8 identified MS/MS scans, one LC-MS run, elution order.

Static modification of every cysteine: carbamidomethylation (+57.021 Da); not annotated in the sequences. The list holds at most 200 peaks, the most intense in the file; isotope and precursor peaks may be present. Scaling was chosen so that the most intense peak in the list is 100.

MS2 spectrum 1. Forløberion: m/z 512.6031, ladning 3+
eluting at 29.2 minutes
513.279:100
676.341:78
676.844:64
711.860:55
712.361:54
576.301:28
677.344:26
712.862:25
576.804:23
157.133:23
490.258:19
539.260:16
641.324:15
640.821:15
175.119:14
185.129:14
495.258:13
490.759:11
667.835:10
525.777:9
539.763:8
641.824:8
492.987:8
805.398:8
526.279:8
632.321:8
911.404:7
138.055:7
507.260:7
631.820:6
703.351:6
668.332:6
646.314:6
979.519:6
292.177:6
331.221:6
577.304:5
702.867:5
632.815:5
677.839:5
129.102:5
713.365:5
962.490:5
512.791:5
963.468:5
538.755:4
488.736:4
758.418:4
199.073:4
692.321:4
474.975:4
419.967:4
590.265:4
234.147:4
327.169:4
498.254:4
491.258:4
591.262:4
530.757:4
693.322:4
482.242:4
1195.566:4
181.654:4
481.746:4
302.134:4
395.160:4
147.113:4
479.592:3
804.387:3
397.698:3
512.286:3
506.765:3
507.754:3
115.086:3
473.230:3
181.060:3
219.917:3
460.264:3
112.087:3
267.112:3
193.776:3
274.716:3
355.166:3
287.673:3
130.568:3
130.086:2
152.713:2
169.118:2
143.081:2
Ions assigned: 175.12 is y1 | 331.22 is y2 | 460.26 is y3 | 490.26 is y8^2 | 525.78 is y9^2 | 576.30 is y10^2 | 640.82 is y11^2 | 676.34 is y12^2 | 711.86 is y13^2 | 185.13 is b2 | 962.49 is y8-17 | 481.75 is y8-17^2 | 631.82 is y11-18^2 | 703.35 is y13-17^2 | 157.13 is a2 | 115.09 is internal AA-28 | 143.08 is internal AA | 302.13 is internal AET | 112.09 is Imm-R-17 | 482.24 is y8-17^2 isotope | 490.76 is y8^2 isotope | 491.26 is y8^2 2nd isotope | 526.28 is y9^2 isotope | 576.80 is y10^2 isotope | 577.30 is y10^2 2nd isotope | 632.32 is y11-18^2 isotope | 641.32 is y11^2 isotope | 641.82 is y11^2 2nd isotope | 676.84 is y12^2 isotope | 677.34 is y12^2 2nd isotope | 677.84 is y12^2 3rd isotope | 712.36 is y13^2 isotope | 712.86 is y13^2 2nd isotope | 713.37 is y13^2 3rd isotope
Proposed peptide: IAAETAPVHGEERR - almost certain, 99%
Elemental formula: C64H106N22O22
Protein: Putative S-adenosyl-L-methionine-dependent methyltransferase Rv0146 (Rv0146, P9WFJ3)

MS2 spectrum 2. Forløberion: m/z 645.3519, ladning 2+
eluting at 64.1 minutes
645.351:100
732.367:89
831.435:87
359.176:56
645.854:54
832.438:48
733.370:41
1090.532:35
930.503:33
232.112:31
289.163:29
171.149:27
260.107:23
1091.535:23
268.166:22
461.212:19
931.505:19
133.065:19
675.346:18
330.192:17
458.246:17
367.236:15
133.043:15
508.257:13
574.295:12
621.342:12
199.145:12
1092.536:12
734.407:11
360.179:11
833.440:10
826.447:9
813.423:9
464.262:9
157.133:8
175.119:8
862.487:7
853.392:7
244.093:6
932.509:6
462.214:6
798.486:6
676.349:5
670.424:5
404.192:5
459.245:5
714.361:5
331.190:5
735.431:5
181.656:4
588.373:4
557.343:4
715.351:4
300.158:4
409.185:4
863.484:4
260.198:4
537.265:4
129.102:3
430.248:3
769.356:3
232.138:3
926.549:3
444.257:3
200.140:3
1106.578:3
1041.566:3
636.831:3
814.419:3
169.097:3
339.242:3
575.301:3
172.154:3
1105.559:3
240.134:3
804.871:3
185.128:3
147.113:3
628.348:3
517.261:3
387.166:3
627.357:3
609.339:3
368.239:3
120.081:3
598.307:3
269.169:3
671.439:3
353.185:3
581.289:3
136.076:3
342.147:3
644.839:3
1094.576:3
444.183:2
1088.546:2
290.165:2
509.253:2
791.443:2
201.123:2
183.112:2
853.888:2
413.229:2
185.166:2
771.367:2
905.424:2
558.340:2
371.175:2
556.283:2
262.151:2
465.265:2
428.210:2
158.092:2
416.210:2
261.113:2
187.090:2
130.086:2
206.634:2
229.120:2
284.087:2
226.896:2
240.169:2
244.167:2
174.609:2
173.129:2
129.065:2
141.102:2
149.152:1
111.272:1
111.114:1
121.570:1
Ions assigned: 175.12 is y1 | 262.15 is y2 | 409.19 is y3 | 508.26 is y4 | 621.34 is y5 | 862.49 is y7 | 1105.56 is y9 | 185.13 is b2 | 300.16 is b3 | 428.21 is b4 | 556.28 is b5 | 158.09 is y1-17 | 444.26 is y4-64 | 557.34 is y5-64 | 670.42 is y6-64 | 798.49 is y7-64 | 926.55 is y8-64 | 1041.57 is y9-64 | 1088.55 is y9-17 | 157.13 is a2 | 636.83 is p-17^2 | 645.35 is p^2 | 645.85 is p^2 isotope | 863.48 is y7 isotope
Proposed peptide: ALDQQLIVM[Oxidation]SR - highly likely, 90%
Elemental formula: C54H96N16O18S
Protein: Glutamate synthase [NADPH] large chain (gltB, P96218)
Probably mixed in: VVCVVGTIGDGGR, charge 2, m/z 644.84; its peaks: 199.15 is b2 | 289.16 is y3 | 359.18 is b3 | 404.19 is y4 | 458.25 is b4 | 461.21 is y5 | 574.30 is y6 | 675.35 is y7 | 732.37 is y8 | 831.44 is y9 | 930.50 is y10 | 1090.53 is y11

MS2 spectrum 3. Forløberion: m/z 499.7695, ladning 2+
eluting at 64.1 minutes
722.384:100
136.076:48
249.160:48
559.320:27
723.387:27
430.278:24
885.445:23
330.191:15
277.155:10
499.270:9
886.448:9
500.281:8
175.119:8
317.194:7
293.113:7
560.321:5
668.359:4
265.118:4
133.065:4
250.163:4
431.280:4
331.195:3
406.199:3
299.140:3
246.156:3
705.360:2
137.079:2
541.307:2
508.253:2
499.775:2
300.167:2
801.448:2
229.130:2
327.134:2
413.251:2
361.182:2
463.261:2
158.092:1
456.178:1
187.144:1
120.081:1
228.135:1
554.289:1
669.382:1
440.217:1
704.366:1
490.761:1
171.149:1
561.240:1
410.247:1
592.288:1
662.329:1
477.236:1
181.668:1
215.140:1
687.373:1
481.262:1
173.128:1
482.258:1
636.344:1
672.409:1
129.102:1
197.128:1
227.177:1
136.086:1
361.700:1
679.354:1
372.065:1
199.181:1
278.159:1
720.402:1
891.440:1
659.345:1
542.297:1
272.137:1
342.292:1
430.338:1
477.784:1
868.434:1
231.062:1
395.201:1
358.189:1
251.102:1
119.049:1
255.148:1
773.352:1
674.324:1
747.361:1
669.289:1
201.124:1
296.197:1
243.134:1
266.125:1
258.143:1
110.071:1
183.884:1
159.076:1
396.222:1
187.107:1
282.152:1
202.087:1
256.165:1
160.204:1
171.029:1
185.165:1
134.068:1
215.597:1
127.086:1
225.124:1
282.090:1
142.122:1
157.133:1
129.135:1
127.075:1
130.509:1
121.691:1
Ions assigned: 175.12 is y1 | 246.16 is y2 | 317.19 is y3 | 430.28 is y4 | 559.32 is y5 | 722.38 is y6 | 361.70 is y6^2 | 885.45 is y7 | 277.16 is b2 | 440.22 is b3 | 158.09 is y1-17 | 229.13 is y2-17 | 300.17 is y3-17 | 413.25 is y4-17 | 541.31 is y5-18 | 542.30 is y5-17 | 704.37 is y6-18 | 705.36 is y6-17 | 249.16 is a2 | 490.76 is p-18^2 | 215.14 is internal EL-28 | 225.12 is internal EL-18 | 243.13 is internal EL | 256.17 is internal LAA | 265.12 is internal YE-28 | 293.11 is internal YE | 299.14 is internal YY-28 | 327.13 is internal YY | 406.20 is internal YEL | 456.18 is internal YYE | 477.24 is internal YELA | 136.08 is Imm-Y | 137.08 is Imm-Y isotope | 250.16 is a2 isotope | 278.16 is b2 isotope | 431.28 is y4 isotope | 560.32 is y5 isotope | 723.39 is y6 isotope | 886.45 is y7 isotope
Proposed peptide: LYYELAAR - almost certain, 99%
Elemental formula: C47H71N11O13
Protein: Multifunctional 2-oxoglutarate metabolism enzyme (kgd, P9WIS5)

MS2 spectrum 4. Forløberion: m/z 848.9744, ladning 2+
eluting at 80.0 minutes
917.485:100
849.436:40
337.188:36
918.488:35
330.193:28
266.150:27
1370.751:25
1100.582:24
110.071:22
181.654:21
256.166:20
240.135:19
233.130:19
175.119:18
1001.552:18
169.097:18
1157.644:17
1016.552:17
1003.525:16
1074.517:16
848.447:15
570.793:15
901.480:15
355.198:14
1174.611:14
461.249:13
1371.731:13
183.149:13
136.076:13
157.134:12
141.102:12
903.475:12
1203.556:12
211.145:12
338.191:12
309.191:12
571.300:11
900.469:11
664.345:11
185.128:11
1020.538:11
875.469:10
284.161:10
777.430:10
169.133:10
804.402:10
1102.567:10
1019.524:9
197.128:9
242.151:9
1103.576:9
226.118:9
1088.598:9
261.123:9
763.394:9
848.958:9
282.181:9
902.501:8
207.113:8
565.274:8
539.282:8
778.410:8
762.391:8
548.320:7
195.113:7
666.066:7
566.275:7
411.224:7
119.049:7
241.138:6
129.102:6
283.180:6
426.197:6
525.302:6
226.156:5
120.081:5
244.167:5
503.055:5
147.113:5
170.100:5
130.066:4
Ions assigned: 175.12 is y1 | 917.49 is y8 | 1016.55 is y9 | 1174.61 is y11 | 1370.75 is y13 | 185.13 is b2 | 256.17 is b3 | 309.19 is b4-18 | 157.13 is a2 | 240.14 is internal AAP | 266.15 is internal PVS-18 | 284.16 is internal PVS | 355.20 is internal APVS | 136.08 is Imm-Y | 241.14 is internal AAP isotope | 918.49 is y8 isotope
Proposed peptide: ALAAPVSAVPPSYVQAR - highly likely, 90%
Elemental formula: C77H125N21O22
Protein: 2'-acyl-2-O-sulfo-trehalose (hydroxy)phthioceranyltransferase PapA1 (papA1, P9WIK9)

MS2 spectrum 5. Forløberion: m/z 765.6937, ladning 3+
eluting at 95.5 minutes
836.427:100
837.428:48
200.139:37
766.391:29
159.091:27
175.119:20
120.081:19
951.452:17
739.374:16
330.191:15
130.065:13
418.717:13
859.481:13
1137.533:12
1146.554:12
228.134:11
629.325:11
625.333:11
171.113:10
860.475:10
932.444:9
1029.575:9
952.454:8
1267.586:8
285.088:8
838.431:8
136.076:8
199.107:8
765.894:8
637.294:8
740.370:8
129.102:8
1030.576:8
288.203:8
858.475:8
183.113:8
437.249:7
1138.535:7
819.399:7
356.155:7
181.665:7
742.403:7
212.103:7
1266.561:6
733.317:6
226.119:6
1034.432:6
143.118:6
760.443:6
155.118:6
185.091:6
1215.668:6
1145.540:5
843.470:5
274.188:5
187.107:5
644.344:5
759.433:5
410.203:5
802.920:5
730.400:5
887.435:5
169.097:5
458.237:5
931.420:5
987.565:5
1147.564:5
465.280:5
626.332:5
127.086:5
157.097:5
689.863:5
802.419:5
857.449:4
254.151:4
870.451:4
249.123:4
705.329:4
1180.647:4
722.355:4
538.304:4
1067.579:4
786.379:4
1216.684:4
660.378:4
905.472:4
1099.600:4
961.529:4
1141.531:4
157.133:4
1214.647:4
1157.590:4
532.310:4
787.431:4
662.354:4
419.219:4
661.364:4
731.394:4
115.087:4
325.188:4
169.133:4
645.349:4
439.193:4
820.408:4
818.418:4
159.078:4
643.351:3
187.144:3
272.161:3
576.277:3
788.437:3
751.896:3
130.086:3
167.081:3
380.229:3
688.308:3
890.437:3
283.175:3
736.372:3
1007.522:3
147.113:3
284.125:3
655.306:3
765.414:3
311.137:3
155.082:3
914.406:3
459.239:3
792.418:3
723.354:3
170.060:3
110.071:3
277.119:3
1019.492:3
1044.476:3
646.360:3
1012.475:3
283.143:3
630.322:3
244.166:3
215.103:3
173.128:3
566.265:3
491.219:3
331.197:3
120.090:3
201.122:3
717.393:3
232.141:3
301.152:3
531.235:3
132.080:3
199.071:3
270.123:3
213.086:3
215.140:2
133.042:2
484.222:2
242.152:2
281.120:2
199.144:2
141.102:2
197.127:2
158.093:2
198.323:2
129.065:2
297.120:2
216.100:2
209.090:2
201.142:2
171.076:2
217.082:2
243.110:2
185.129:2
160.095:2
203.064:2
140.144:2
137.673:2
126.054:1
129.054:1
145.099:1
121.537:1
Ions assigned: 175.12 is y1 | 274.19 is y2 | 437.25 is y3 | 538.30 is y4 | 625.33 is y5 | 739.37 is y6 | 836.43 is y7 | 418.72 is y7^2 | 951.45 is y8 | 1137.53 is y9 | 1266.56 is y10 | 228.13 is b2 | 325.19 is b3 | 158.09 is y1-17 | 722.36 is y6-17 | 818.42 is y7-18 | 819.40 is y7-17 | 410.20 is y7-17^2 | 1012.48 is b10-17 | 1141.53 is b11-17 | 200.14 is a2 | 157.10 is internal PS-28 | 167.08 is internal PS-18 | 171.11 is internal PT-28 | 185.09 is internal PS | 199.11 is internal PT | 212.10 is internal PN | 213.09 is internal DP | 249.12 is internal TF | 277.12 is internal FE | 356.16 is internal PSGN | 120.08 is Imm-F | 136.08 is Imm-Y | 159.09 is Imm-W | 160.10 is Imm-W isotope | 201.14 is a2 isotope | 419.22 is y7^2 isotope | 626.33 is y5 isotope | 723.35 is y6-17 isotope | 820.41 is y7-17 isotope | 837.43 is y7 isotope | 838.43 is y7 2nd isotope | 952.45 is y8 isotope | 1138.54 is y9 isotope
Proposed peptide: NLPTPSGNTFEWDPNSTYVR - almost certain, 99%
Elemental formula: C102H147N27O34
Protein: Aconitate hydratase A (acn, O53166)

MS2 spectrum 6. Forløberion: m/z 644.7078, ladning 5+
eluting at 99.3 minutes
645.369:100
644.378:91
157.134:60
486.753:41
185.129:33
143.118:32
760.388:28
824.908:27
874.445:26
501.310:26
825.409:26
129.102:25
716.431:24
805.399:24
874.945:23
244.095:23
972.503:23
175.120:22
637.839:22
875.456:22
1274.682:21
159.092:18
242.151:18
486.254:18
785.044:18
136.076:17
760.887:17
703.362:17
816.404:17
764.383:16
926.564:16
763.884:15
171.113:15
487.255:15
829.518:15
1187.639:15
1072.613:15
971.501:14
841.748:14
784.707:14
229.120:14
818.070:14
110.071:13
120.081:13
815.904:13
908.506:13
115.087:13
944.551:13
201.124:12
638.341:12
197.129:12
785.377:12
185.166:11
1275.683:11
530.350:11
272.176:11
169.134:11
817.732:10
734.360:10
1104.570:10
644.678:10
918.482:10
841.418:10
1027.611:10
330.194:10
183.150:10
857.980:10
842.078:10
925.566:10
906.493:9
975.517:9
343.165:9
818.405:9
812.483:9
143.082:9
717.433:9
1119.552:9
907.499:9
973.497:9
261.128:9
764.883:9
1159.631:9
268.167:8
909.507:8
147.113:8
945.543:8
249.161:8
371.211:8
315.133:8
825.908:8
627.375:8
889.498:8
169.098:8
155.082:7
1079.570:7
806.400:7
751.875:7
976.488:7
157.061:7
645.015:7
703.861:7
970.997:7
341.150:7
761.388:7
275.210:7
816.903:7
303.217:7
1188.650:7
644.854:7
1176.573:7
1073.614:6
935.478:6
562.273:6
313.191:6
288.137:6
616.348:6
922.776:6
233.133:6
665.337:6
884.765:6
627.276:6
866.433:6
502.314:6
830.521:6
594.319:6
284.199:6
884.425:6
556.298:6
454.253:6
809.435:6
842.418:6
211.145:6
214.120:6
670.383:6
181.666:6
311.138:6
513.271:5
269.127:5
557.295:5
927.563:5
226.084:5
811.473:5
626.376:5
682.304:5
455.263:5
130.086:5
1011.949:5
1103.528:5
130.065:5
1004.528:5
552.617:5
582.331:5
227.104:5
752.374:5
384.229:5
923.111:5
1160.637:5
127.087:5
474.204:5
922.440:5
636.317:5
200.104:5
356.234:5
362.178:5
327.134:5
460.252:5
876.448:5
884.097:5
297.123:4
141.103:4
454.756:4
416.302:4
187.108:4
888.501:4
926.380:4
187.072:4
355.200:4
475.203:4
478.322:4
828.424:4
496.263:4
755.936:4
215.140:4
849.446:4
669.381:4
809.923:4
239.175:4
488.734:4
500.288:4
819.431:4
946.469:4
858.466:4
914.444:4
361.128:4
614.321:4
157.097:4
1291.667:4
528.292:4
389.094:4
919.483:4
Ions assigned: 147.11 is y1 | 275.21 is y2 | 501.31 is y4 | 975.52 is y8 | 1159.63 is y10 | 763.88 is y13^2 | 849.45 is y15^2 | 971.00 is y18^2 | 784.71 is y22^3 | 817.73 is y23^3 | 841.42 is y24^3 | 884.10 is y26^3 | 922.44 is y27^3 | 171.11 is b2 | 242.15 is b3 | 313.19 is b4 | 384.23 is b5 | 455.26 is b6 | 129.10 is y1-18 | 130.09 is y1-17 | 143.12 is a2 | 356.23 is a5 | 110.07 is Imm-H | 502.31 is y4 isotope | 764.38 is y13^2 isotope | 764.88 is y13^2 2nd isotope | 785.04 is y22^3 isotope | 785.38 is y22^3 2nd isotope | 818.07 is y23^3 isotope | 818.41 is y23^3 2nd isotope | 841.75 is y24^3 isotope | 842.08 is y24^3 2nd isotope | 842.42 is y24^3 3rd isotope | 884.43 is y26^3 isotope | 884.77 is y26^3 2nd isotope | 922.78 is y27^3 isotope | 923.11 is y27^3 2nd isotope | 971.50 is y18^2 isotope | 1160.64 is y10 isotope
Proposed peptide: GLAAAADGAAVGCGHAGDGNVHMAIACKDPEKK - highly likely, 90%
Elemental formula: C132H215N43O45S3
Protein: Uncharacterized FAD-linked oxidoreductase Rv2280 (Rv2280, P9WIT1)

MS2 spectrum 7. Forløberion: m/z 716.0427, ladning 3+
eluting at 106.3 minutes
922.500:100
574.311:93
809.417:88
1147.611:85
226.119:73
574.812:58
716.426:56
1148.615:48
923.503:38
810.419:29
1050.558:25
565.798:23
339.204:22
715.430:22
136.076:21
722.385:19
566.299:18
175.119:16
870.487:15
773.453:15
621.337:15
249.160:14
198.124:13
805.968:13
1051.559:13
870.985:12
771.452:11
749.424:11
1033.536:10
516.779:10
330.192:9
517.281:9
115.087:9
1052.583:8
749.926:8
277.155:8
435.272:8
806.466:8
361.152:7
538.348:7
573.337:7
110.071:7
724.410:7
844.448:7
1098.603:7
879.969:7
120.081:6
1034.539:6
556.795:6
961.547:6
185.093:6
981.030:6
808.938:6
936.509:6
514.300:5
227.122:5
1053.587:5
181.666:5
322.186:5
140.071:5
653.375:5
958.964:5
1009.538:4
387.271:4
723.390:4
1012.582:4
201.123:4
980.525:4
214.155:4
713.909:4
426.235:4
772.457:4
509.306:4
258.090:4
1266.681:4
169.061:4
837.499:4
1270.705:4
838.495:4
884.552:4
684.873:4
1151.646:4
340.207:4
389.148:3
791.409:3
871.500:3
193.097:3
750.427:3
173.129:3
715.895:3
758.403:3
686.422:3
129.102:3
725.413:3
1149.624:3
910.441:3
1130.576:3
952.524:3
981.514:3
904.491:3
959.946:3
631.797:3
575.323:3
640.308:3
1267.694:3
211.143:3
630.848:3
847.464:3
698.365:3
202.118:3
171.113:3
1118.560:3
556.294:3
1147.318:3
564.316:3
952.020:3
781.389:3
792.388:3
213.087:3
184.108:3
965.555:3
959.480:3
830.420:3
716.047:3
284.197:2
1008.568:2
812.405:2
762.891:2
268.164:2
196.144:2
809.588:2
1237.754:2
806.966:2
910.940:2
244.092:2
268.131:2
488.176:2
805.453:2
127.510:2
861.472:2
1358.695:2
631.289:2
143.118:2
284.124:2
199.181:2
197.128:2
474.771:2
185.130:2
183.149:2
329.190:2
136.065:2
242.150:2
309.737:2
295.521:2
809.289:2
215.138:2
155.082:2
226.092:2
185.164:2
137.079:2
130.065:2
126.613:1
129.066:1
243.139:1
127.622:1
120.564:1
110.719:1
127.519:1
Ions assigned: 175.12 is y1 | 387.27 is y3 | 573.34 is y5 | 686.42 is y6 | 773.45 is y7 | 1270.71 is y12 | 713.91 is y13^2 | 749.42 is y14^2 | 805.97 is y15^2 | 870.49 is y16^2 | 952.02 is y17^2 | 980.53 is y18^2 | 244.09 is b3 | 243.14 is y4-17^2 | 169.06 is b2-18 | 389.15 is b4-18 | 716.05 is p^3 | 136.08 is Imm-Y | 137.08 is Imm-Y isotope | 749.93 is y14^2 isotope | 750.43 is y14^2 2nd isotope | 806.47 is y15^2 isotope | 806.97 is y15^2 2nd isotope | 870.99 is y16^2 isotope | 952.52 is y17^2 isotope | 981.03 is y18^2 isotope
Proposed peptide: EGGYELARPGTEISIADVLR - highly likely, 90%
Elemental formula: C93H152N26O32
Protein: Putative HTH-type transcriptional regulator Rv1287 (Rv1287, P9WME3)
Probably mixed in: LGIPQISTGELFR, charge 2, m/z 715.90; its peaks: 171.11 is b2 | 284.20 is b3 | 322.19 is y2 | 435.27 is y3 | 509.31 is b5 | 564.32 is y4 | 621.34 is y5 | 722.39 is y6 | 809.42 is y7 | 922.50 is y8 | 1050.56 is y9 | 1147.61 is y10

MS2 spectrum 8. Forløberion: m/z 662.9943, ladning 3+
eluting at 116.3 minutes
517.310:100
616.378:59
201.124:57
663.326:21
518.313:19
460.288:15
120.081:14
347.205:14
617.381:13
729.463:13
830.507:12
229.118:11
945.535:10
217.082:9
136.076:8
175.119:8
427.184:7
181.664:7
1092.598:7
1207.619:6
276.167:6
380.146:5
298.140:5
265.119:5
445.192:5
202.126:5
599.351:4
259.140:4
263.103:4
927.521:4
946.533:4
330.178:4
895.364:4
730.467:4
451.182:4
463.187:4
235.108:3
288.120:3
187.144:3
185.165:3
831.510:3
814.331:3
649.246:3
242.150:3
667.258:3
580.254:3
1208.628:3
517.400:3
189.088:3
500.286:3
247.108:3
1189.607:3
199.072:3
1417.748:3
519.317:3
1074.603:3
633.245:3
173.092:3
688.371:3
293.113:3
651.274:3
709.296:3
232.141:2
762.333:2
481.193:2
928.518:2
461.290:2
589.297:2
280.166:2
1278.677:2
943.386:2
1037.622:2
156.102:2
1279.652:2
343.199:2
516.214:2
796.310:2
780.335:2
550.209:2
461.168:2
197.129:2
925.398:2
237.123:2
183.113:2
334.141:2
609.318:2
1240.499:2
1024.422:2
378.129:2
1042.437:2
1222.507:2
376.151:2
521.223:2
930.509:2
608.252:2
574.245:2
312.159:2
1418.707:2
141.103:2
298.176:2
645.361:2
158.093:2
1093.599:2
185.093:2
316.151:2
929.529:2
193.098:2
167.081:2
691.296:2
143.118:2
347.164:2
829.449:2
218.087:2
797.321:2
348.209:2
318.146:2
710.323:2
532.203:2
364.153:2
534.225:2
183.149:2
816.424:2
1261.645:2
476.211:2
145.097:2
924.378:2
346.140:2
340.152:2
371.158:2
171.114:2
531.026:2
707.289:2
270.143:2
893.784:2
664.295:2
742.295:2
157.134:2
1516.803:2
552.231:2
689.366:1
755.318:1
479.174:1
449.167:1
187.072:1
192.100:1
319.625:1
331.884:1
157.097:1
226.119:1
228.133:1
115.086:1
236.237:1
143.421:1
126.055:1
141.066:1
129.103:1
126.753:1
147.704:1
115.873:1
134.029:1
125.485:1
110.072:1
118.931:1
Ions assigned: 175.12 is y1 | 276.17 is y2 | 347.21 is y3 | 460.29 is y4 | 517.31 is y5 | 616.38 is y6 | 729.46 is y7 | 830.51 is y8 | 945.54 is y9 | 1092.60 is y10 | 1207.62 is y11 | 1278.68 is y12 | 229.12 is b2 | 316.15 is b3 | 445.19 is b4 | 608.25 is b5 | 709.30 is b6 | 780.34 is b7 | 895.36 is b8 | 1042.44 is b9 | 158.09 is y1-17 | 259.14 is y2-17 | 330.18 is y3-17 | 500.29 is y5-17 | 599.35 is y6-17 | 927.52 is y9-18 | 1074.60 is y10-18 | 1189.61 is y11-18 | 1261.65 is y12-17 | 298.14 is b3-18 | 427.18 is b4-18 | 691.30 is b6-18 | 762.33 is b7-18 | 1024.42 is b9-18 | 1240.50 is b11-18 | 201.12 is a2 | 129.10 is internal VG-28 | 143.12 is internal GI-28 | 145.10 is internal TA-28 | 157.10 is internal VG | 171.11 is internal GI | 173.09 is internal TA | 187.07 is internal AD | 189.09 is internal SE-28 | 199.07 is internal SE-18 | 217.08 is internal SE | 235.11 is internal DF-28 | 237.12 is internal YT-28 | 242.15 is internal GIA | 247.11 is internal YT-18 | 263.10 is internal DF | 265.12 is internal YT | 288.12 is internal TAD | 293.11 is internal EY | 334.14 is internal ADF | 343.20 is internal GIAT | 346.14 is internal FDT-18 | 364.15 is internal FDT | 378.13 is internal DFD | 380.15 is internal SEY | 449.17 is internal ADFD | 451.18 is internal YTAD | 479.17 is internal DFDT | 481.19 is internal SEYT | 120.08 is Imm-F | 136.08 is Imm-Y | 202.13 is a2 isotope | 218.09 is internal SE isotope | 348.21 is y3 isotope | 461.29 is y4 isotope | 518.31 is y5 isotope | 519.32 is y5 2nd isotope | 617.38 is y6 isotope | 730.47 is y7 isotope | 831.51 is y8 isotope | 928.52 is y9-18 isotope | 929.53 is y9-18 2nd isotope | 946.53 is y9 isotope | 1093.60 is y10 isotope | 1208.63 is y11 isotope
Proposed peptide: DISEYTADFDTLVGIATR - almost certain, 99%
Elemental formula: C87H135N21O32
Protein: Monoacylglycerol lipase (Rv0183, O07427)

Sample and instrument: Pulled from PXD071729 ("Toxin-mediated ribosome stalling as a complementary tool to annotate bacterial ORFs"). Source species: Mycobacterium tuberculosis H37Rv. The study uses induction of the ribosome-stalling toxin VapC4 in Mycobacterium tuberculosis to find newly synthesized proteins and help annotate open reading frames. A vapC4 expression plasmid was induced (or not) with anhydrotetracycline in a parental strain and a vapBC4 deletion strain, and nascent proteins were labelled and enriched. enzyme=trypsin. Run on Orbitrap Eclipse.